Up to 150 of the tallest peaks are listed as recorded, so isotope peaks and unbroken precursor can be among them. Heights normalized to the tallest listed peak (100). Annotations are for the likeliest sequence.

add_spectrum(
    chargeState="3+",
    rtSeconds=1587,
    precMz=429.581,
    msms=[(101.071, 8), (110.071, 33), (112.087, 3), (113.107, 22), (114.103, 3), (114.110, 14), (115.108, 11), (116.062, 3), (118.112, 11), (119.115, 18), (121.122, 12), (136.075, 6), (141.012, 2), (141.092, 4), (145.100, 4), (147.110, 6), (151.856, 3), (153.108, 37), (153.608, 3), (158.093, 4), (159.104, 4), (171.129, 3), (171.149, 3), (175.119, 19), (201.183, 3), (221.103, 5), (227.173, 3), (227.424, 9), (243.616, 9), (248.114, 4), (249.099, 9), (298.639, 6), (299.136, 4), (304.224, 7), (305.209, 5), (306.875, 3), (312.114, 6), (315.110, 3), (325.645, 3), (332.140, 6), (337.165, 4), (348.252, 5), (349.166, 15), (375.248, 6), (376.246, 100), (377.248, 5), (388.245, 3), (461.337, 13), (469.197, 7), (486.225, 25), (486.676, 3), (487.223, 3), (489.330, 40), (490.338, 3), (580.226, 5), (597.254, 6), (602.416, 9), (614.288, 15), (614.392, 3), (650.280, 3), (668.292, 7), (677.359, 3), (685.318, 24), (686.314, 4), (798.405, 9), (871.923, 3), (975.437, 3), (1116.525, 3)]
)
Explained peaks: 175.119 [y1], 349.166 [y2], 486.225 [y3], 243.616 [y3^2+], 614.288 [y4], 685.318 [y5], 798.405 [y6], 376.246 [b1], 489.330 [b2], 602.416 [b3], 158.093 [y1-17], 332.140 [y2-17], 469.197 [y3-17], 597.254 [y4-17], 299.136 [y4-17^2+], 668.292 [y5-17], 348.252 [a1], 461.337 [a2], 227.173 [internal LL], 312.114 [internal HC(+71.04)], 337.165 [internal AQH], 101.071 [imm Q], 110.071 [imm H], 112.087 [imm R-17], 113.107 [tag reporter], 114.103 [tag reporter], 114.110 [tag reporter], 115.108 [tag reporter], 118.112 [tag reporter], 119.115 [tag reporter], 121.122 [tag reporter], 377.248 [b1 13C], 490.338 [b2 13C]
Putative IDs:
1. (+304.21)-ALLAQHC(+71.04)R | 0.90
Mods: an iTRAQ 8-plex tag on the N-terminus and propionamide on C7; Formula: C48[13C]7H95N18[15N]O14S; Monoisotopic mass: 1285.7232 Da; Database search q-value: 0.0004; Measured neutral mass: 1285.721 Da

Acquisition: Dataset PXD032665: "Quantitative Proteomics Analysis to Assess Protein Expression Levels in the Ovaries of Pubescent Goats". The sample material stems from Capra hircus. Conditions of this sample: strain: Anhui white goat; material: ovary; itraq mix: prepubertal and pubertal ovaries. Cleaved with trypsin. Analysis was carried out on Q Exactive HF.